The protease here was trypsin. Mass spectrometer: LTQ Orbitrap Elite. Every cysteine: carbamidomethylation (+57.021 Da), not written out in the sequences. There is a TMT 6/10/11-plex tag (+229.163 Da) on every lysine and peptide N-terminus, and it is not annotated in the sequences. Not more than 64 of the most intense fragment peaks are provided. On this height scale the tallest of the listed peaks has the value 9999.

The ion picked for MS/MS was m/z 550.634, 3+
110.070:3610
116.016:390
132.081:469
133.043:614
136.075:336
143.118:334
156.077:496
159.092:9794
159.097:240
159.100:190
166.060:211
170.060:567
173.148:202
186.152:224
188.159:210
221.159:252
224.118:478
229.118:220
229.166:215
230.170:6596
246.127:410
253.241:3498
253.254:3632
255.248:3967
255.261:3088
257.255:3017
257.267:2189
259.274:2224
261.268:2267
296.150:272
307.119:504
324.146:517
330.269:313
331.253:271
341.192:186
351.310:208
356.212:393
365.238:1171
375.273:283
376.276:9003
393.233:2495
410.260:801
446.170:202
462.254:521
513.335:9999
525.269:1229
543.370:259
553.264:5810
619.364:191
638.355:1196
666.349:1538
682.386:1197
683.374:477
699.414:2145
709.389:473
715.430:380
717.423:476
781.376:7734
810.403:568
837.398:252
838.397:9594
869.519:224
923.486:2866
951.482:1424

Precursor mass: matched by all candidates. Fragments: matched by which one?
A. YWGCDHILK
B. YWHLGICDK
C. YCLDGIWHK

C; YCLDGIWHK.

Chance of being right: 99%
Fragment annotation: 376.276: y1, 513.335: y2, 699.414: y3, 869.519: y5, 393.233: b1, 553.264: b2, 666.349: b3, 781.376: b4, 838.397: b5, 951.482: b6, 682.386: y3-NH3, 365.238: a1, 525.269: a2, 638.355: a3, 810.403: a5, 923.486: a6, 229.118: LD internal, 296.150: WH-CO internal, 324.146: WH internal, 446.170: CLDG internal, 110.070: imm. H, 133.043: imm. C(cam), 136.075: imm. Y, 159.092: imm. W, 230.170: tag ion